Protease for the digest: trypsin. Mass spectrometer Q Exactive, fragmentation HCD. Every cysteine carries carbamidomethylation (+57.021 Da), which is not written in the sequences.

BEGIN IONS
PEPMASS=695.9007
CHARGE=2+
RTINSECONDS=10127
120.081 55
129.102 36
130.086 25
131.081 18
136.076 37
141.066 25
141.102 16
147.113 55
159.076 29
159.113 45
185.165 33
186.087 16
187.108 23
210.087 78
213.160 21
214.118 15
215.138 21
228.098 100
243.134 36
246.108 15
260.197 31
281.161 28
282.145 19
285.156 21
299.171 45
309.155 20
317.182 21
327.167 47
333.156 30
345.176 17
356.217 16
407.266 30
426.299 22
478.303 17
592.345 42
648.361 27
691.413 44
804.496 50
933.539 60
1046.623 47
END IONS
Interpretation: GTSVLELVNAFIK
Confidence: 99%
PTMs: none
Theoretical neutral mass: 1389.7868 Da
Intensity explained: 78%
Backbone bonds with an ion: 11 of 12
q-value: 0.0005
Stretches of unproven order: G1-T2
Ion assignments:
147.113  y1
260.197  y2
407.266  y3
478.303  y4
592.345  y5
691.413  y6
804.496  y7
933.539  y8
1046.623  y9
159.076  b2
246.108  b3
345.176  b4
129.102  y1-H2O
130.086  y1-NH3
141.066  b2-H2O
228.098  b3-H2O
327.167  b4-H2O
131.081  a2
317.182  a4
159.113  internal-SV-CO
185.165  internal-VL-CO
186.087  internal-NA
187.108  internal-SV
213.160  internal-VL
214.118  internal-VN
215.138  internal-LE-CO
243.134  internal-LE
285.156  internal-VNA
333.156  internal-NAF
356.217  internal-LEL
120.081  Imm-F